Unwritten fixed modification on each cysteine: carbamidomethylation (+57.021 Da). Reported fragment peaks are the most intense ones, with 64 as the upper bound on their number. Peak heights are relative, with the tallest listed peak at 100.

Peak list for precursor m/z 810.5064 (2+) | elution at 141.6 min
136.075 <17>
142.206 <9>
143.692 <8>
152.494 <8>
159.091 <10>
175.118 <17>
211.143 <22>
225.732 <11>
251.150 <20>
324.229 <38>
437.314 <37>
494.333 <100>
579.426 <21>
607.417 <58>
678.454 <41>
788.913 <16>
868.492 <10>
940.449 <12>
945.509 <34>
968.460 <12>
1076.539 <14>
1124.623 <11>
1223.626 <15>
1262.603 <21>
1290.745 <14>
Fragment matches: none
Top hit: unidentified
Precursor neutral mass: 1618.998 Da

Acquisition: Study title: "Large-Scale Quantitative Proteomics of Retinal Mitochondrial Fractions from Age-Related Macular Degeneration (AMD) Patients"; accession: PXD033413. organism=Homo sapiens. Sample details: material: retinal pigment epithelium, organelle-enriched fraction; clinical group: early AMD (Minnesota Grading System stage 2). Digestion: trypsin. Analysis was carried out on Orbitrap Fusion Lumos.